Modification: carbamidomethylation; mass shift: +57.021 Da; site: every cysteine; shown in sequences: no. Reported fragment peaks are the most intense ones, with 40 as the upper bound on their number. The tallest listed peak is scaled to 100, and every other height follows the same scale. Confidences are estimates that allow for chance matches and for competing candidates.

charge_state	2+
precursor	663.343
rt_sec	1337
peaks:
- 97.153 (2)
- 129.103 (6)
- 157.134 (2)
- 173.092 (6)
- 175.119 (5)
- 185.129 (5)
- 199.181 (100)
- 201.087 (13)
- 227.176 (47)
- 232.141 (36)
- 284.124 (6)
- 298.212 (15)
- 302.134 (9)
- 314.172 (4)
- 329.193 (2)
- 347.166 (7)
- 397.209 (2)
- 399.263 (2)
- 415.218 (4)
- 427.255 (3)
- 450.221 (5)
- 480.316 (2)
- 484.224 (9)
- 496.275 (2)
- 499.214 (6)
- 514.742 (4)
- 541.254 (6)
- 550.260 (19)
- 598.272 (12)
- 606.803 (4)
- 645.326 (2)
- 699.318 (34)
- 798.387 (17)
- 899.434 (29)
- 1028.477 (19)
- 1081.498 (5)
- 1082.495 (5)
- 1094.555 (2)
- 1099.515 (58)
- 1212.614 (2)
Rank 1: LIAETVTNHDGR
Conf.: 99%
Theoretical neutral mass: 1324.6735 Da | Matched intensity: 95% | Cleavages seen: 11 of 11 | Protein: 5-hydroxyisourate hydrolase (Pden_3915, A1B8Y7) | Observed mass: 1324.671 Da | Order taken from the database: none
What each peak is:
| m/z | ion |
|---|---|
| 175.119 | y1 |
| 232.141 | y2 |
| 347.166 | y3 |
| 484.224 | y4 |
| 598.272 | y5 |
| 699.318 | y6 |
| 798.387 | y7 |
| 899.434 | y8 |
| 450.221 | y8^2 |
| 1028.477 | y9 |
| 514.742 | y9^2 |
| 1099.515 | y10 |
| 550.260 | y10^2 |
| 606.803 | y11^2 |
| 227.176 | b2 |
| 298.212 | b3 |
| 427.255 | b4 |
| 1094.555 | b10 |
| 1081.498 | y10-18 |
| 1082.495 | y10-17 |
| 541.254 | y10-18^2 |
| 199.181 | a2 |
| 399.263 | a4 |
| 157.134 | internal IA-28 |
| 173.092 | internal AE-28 |
| 185.129 | internal IA |
| 201.087 | internal AE |
| 284.124 | internal AET-18 |
| 302.134 | internal AET |
| 314.172 | internal IAE |
| 415.218 | internal IAET |

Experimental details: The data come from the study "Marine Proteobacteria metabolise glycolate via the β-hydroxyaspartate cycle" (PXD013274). The sample was taken from Paracoccus denitrificans PD1222. Recorded for this sample: strain: PD1222; material: cells; time: mid-exponential phase; extract: SDS lysate, tryptic peptides (SP3). Enzyme used for proteolysis: trypsin. The mass spectrometer was Q Exactive.